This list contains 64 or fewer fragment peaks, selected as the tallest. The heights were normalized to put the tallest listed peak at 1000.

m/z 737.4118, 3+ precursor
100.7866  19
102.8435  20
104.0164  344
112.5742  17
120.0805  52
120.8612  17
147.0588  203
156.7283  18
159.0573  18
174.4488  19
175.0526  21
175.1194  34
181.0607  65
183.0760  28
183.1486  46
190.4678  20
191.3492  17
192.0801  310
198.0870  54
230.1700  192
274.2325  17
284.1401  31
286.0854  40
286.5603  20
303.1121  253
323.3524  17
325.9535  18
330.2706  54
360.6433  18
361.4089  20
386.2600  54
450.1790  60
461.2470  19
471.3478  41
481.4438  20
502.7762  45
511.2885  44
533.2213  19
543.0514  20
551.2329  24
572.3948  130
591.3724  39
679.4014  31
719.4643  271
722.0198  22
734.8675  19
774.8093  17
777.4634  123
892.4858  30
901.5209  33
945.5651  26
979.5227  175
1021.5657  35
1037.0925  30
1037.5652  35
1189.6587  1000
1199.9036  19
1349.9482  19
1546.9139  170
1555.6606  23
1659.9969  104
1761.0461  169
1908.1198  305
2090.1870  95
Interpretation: C[Propionamide]QFTLK[TMT6plex]PISDSVGVFLR
Chance of being right: 99%
Alternative assignments: nothing close
Modified residues: propionamide on C1 and a TMT 6/10/11-plex tag on K6 | Elemental formula: C98[13C]4H165N24[15N]O27S | Theoretical neutral mass: 2209.2132 Da | Precursor mass error: +0.2 ppm | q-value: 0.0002 | Protein's organism: Mus musculus | Observed mass: 2209.214 Da | Order not shown by the fragments: C1-Q2, P7-I8, S11-L16
Ions assigned:
100.7866  19 (none)
102.8435  20 (none)
104.0164  344 (none)
112.5742  17 (none)
120.0805  52 (imm. F)
120.8612  17 (none)
147.0588  203 (a1)
156.7283  18 (none)
159.0573  18 (none)
174.4488  19 (none)
175.0526  21 (none)
175.1194  34 (y1)
181.0607  65 (none)
183.0760  28 (none)
183.1486  46 (none)
190.4678  20 (none)
191.3492  17 (none)
192.0801  310 (none)
198.0870  54 (none)
230.1700  192 (intact tag)
274.2325  17 (none)
284.1401  31 (none)
286.0854  40 (b2-17)
286.5603  20 (none)
303.1121  253 (b2)
323.3524  17 (none)
325.9535  18 (none)
330.2706  54 (none)
360.6433  18 (none)
361.4089  20 (none)
386.2600  54 (none)
450.1790  60 (b3)
461.2470  19 (none)
471.3478  41 (int. LK[TMT6plex])
481.4438  20 (none)
502.7762  45 (b6-17(2+))
511.2885  44 (b6(2+))
533.2213  19 (b4-18)
543.0514  20 (none)
551.2329  24 (b4)
572.3948  130 (int. TLK[TMT6plex])
591.3724  39 (none)
679.4014  31 (none)
719.4643  271 (int. FTLK[TMT6plex])
722.0198  22 (none)
734.8675  19 (none)
774.8093  17 (none)
777.4634  123 (y7)
892.4858  30 (y8)
901.5209  33 (none)
945.5651  26 (y15-18(2+))
979.5227  175 (y9)
1021.5657  35 (b6)
1037.0925  30 (none)
1037.5652  35 (none)
1189.6587  1000 (y11)
1199.9036  19 (none)
1349.9482  19 (none)
1546.9139  170 (y12)
1555.6606  23 (none)
1659.9969  104 (y13)
1761.0461  169 (y14)
1908.1198  305 (y15)
2090.1870  95 (none)

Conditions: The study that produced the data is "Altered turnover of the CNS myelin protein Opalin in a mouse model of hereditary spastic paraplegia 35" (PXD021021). The sample was obtained from Mus musculus. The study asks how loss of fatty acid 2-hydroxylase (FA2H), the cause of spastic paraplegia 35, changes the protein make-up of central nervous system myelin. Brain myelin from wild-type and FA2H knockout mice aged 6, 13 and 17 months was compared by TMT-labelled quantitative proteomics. Proteins were proteolysed with trypsin. For these measurements the instrument was LTQ Orbitrap Velos. Note that fragments of known charge are reported as if singly charged.